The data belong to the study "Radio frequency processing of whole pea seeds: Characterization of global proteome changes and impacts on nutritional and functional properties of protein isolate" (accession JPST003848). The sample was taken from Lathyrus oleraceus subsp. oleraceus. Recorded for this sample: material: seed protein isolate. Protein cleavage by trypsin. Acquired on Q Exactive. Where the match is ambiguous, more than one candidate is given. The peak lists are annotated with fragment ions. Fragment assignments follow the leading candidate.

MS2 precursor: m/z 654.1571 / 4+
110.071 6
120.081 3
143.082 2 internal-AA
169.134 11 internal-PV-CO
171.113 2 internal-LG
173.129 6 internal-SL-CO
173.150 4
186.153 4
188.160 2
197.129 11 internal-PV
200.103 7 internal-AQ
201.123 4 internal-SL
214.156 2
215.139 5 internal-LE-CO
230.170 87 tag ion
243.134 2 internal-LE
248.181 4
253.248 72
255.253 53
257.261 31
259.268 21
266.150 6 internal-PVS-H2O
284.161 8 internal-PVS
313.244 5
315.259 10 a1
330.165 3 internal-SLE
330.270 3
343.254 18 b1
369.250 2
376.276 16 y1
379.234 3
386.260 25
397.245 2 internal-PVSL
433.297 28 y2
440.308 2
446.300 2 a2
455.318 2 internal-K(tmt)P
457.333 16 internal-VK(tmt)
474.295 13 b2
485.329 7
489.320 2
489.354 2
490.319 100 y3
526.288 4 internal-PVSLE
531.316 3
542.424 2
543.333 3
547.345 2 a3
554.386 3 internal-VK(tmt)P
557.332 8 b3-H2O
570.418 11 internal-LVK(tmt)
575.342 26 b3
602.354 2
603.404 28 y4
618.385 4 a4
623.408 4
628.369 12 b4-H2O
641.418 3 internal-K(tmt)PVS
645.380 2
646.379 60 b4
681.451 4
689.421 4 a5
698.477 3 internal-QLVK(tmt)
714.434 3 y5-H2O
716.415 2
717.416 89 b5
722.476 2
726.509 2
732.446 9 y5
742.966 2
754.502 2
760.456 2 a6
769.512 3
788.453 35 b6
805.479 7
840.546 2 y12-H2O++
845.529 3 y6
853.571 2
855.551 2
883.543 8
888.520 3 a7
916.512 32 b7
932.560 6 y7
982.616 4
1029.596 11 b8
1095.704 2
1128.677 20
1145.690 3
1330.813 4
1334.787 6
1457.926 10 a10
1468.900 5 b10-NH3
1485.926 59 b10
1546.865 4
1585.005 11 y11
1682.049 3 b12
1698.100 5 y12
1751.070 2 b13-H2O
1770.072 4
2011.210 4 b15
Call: (tmt)-IMTAAAQLVK(tmt)PVSLELGGK(tmt) - confident, 98%
Elemental formula: C110[13C]12H212N25[15N]3O31S; Monoisotopic mass: 2612.5908 Da; Error: +3.3 ppm; Matched intensity: 70%; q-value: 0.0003; Source protein: Aminoaldehyde dehydrogenase 2, peroxisomal (AMADH2, Q93YB2); Species: Pisum sativum